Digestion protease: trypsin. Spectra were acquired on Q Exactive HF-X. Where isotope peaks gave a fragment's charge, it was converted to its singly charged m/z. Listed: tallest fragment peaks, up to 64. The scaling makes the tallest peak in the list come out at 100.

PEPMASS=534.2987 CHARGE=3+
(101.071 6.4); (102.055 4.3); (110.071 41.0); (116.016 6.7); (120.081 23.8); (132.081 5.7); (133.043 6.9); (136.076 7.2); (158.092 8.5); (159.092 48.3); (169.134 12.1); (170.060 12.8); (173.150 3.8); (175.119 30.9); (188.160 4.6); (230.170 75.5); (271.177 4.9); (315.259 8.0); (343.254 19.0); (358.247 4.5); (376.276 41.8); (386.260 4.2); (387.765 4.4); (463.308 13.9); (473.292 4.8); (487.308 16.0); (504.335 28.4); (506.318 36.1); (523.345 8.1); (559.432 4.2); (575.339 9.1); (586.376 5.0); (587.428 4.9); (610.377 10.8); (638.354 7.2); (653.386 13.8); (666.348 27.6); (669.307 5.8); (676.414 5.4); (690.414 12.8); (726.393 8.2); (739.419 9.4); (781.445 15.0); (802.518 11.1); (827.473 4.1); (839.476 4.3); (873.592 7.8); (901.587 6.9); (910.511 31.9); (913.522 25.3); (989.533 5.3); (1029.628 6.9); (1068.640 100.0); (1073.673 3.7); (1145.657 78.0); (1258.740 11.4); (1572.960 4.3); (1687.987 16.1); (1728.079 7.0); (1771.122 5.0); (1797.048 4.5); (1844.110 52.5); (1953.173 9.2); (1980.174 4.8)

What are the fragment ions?
whole tag: 230.17
y1+: 376.28
b2+: 506.32
b3+: 666.35
imm F: 120.08
b1+: 343.25
y2+: 463.31
y3+: 610.38
y4+: 739.42
a1+: 315.26
a3+: 638.35
imm Y: 136.08
imm C(cam): 133.04
imm E: 102.06

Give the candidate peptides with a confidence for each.
[TMT6plex]-LYC[Carbamidomethyl]PVEFSK[TMT6plex]
P(correct): 0.99